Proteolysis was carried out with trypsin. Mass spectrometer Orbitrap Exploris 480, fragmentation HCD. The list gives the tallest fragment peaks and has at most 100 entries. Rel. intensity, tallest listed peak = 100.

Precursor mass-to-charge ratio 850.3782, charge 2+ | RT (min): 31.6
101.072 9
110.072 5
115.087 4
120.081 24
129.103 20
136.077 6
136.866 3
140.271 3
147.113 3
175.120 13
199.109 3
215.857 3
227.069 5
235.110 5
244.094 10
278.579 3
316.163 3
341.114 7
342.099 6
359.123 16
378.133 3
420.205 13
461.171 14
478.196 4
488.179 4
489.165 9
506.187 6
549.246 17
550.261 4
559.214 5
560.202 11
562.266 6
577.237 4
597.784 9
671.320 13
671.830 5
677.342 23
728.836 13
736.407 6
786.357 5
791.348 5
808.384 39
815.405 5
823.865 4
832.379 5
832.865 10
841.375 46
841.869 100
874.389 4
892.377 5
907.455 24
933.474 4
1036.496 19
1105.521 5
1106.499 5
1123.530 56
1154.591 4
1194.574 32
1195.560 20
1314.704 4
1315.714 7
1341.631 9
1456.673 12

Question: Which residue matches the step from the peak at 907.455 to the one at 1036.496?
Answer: The difference is 129.041, which corresponds to glutamate (E), residue mass 129.043.

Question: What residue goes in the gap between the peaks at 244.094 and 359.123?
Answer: Observed difference: 115.029. Matching residue: aspartate (D). Residue mass: 115.027.

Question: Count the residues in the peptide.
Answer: 14 residues.

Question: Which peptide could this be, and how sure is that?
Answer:
- QDDFASEVMKEMNR (secure)

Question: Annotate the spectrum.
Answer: 175.120 [y1], 420.205 [y3], 549.246 [y4], 677.342 [y5], 808.384 [y6], 907.455 [y7], 1036.496 [y8], 1123.530 [y9], 562.266 [y9²⁺], 1194.574 [y10], 597.784 [y10²⁺], 1341.631 [y11], 671.320 [y11²⁺], 1456.673 [y12], 728.836 [y12²⁺], 786.357 [y13²⁺], 244.094 [b2], 359.123 [b3], 506.187 [b4], 577.237 [b5], 892.377 [b8], 791.348 [y6-NH3], 1105.521 [y9-H2O], 1106.499 [y9-NH3], 227.069 [b2-NH3], 341.114 [b3-H2O], 342.099 [b3-NH3], 488.179 [b4-H2O], 489.165 [b4-NH3], 559.214 [b5-H2O], 560.202 [b5-NH3], 101.072 [a1], 478.196 [a4], 841.375 [precursor-H2O²⁺], 841.869 [precursor-NH3²⁺], 378.133 [int DDF], 120.081 [imm. F]

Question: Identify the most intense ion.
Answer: At m/z 841.869 the ion is precursor-NH3²⁺, which denotes the whole peptide after loss of ammonia.

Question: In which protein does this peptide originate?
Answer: Elongation factor Ts (tsf, A0A8S0WQD7), residues 204 to 217.